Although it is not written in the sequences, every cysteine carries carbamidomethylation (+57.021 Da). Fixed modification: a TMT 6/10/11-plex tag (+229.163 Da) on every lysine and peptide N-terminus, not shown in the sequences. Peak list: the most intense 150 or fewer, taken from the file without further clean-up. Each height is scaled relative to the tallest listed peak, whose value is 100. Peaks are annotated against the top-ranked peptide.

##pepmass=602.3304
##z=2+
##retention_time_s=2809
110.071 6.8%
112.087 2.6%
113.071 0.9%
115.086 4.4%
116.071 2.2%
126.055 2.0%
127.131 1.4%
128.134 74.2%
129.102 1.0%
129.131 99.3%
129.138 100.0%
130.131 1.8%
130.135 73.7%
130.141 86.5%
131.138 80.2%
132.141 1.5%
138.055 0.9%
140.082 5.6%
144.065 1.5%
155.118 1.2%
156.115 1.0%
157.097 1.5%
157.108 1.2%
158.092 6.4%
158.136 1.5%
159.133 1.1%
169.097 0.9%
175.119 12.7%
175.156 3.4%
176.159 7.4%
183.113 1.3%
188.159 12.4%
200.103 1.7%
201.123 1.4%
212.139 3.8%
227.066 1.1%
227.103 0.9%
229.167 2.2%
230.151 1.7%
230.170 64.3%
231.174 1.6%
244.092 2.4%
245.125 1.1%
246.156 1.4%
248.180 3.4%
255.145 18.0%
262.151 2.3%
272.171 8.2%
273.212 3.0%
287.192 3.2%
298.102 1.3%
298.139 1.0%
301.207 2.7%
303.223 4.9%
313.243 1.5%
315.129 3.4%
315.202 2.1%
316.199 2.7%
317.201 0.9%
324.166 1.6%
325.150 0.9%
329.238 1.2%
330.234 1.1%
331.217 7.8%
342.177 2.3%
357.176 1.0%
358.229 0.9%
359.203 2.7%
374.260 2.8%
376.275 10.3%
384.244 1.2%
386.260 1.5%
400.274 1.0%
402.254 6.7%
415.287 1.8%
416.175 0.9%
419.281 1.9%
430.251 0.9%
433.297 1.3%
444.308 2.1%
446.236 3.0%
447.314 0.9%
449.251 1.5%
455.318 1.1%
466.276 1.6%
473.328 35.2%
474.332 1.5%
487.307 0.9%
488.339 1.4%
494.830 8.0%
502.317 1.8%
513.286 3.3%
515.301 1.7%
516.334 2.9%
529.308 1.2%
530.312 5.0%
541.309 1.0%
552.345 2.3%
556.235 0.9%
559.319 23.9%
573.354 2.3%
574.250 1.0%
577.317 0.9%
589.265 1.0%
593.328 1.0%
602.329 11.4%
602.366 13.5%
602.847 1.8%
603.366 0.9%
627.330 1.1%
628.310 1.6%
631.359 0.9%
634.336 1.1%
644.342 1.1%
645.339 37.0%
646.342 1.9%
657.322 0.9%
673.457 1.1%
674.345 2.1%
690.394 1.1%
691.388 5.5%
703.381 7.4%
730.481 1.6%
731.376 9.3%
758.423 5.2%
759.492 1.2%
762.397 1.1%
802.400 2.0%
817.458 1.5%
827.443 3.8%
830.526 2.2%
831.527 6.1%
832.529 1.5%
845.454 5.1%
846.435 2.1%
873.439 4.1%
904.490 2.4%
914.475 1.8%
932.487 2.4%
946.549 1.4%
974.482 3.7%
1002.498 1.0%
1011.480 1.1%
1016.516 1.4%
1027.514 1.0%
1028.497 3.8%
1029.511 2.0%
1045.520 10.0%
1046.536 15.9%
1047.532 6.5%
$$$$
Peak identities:
* 175.119 = y1
* 272.171 = y2
* 359.203 = y3
* 446.236 = y4
* 559.319 = y5
* 674.345 = y6
* 802.400 = y7
* 873.439 = y8
* 331.217 = b1
* 402.254 = b2
* 530.312 = b3
* 645.339 = b4
* 758.423 = b5
* 845.454 = b6
* 932.487 = b7
* 157.108 = y1-H2O
* 158.092 = y1-NH3
* 255.145 = y2-NH3
* 342.177 = y3-NH3
* 541.309 = y5-H2O
* 657.322 = y6-NH3
* 384.244 = b2-H2O
* 513.286 = b3-NH3
* 627.330 = b4-H2O
* 628.310 = b4-NH3
* 827.443 = b6-H2O
* 914.475 = b7-H2O
* 303.223 = a1
* 374.260 = a2
* 502.317 = a3
* 817.458 = a6
* 904.490 = a7
* 593.328 = parent-H2O++
* 602.329 = parent++
* 315.129 = internal AQD
* 357.176 = internal QDL
* 112.087 = R-NH3 immonium
* 230.170 = cleaved tag
* 127.131 = tag reporter
* 128.134 = tag reporter
* 129.131 = tag reporter
* 129.138 = tag reporter
* 130.131 = tag reporter
* 130.135 = tag reporter
* 130.141 = tag reporter
* 131.138 = tag reporter
* 132.141 = tag reporter M+1
* 231.174 = cleaved tag M+1
* 646.342 = b4 M+1
ID: TAQDLSSPR [almost certain]
PTMs: only the fixed ones | Formula: C47[13C]4H87N14[15N]O18 | Calculated monoisotopic mass: 1202.6458 Da | Cleavages seen: 8 of 8 | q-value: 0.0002 | From protein: Probable ATP-dependent RNA helicase DDX20 (DDX20, Q9UHI6) | Location: 42-50 | Observed mass: 1202.646 Da

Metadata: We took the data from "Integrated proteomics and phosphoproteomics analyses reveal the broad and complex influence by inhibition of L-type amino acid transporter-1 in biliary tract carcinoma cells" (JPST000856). organism=Homo sapiens. Experimental condition: strain: KKU-213; material: biliary tract cancer cells; extract: whole proteome. The digesting enzyme was trypsin. Acquisition was done on Q Exactive.